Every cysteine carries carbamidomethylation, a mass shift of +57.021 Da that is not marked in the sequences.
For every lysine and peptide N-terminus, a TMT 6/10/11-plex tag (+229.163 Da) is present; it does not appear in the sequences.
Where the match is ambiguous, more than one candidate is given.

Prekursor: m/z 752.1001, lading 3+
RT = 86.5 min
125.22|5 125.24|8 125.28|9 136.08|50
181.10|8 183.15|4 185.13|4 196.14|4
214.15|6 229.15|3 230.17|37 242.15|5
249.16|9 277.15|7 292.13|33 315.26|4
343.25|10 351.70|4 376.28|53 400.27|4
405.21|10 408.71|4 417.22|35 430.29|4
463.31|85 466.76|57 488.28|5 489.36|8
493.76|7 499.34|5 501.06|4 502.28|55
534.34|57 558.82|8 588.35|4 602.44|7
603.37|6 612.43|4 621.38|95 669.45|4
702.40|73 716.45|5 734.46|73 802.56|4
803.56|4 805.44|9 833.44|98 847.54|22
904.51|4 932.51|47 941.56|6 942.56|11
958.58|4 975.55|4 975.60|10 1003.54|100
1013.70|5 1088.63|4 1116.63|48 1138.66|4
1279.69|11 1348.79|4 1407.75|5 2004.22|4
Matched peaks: y1 (376.28) | y2 (463.31) | y3 (534.34) | y4 (621.38) | y5 (734.46) | y6 (847.54) | y7 (975.60) | y8 (1138.66) | b1 (343.25) | b2 (430.29) | b4 (588.35) | b5 (702.40) | b6 (833.44) | b7 (932.51) | b8 (1003.54) | b9 (1116.63) | b10 (1279.69) | b11 (1407.75) | y4-H2O (603.37) | y5-H2O (716.45) | y7-NH3 (958.58) | a1 (315.26) | a6 (805.44) | a7 (904.51) | a8 (975.55) | a9 (1088.63) | int(AL) (185.13) | int(QI-CO) (214.15) | int(QI) (242.15) | int(LY-CO) (249.16) | int(LY) (277.15) | int(YQ) (292.13) | int(LYQ) (405.21) | immonium Y (136.08) | whole tag (230.17)
Candidate sequences:
#1 ISTGNMVALYQILSASK [confident]
Modifications: only the fixed ones; Error: -1.0 ppm; Bonds covered: 15 of 16; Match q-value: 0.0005; From protein: Kininogen (Fragments) (P83856); Location: 20-36; Taxon: Gadus morhua; Stretches of unproven order: T3-G4

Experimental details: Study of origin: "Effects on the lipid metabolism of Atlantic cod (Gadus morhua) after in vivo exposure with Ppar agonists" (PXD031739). Taxon: Gadus morhua. Recorded for this sample: material: liver. For digestion, trypsin was used. How were the spectra acquired? On Q Exactive, using HCD.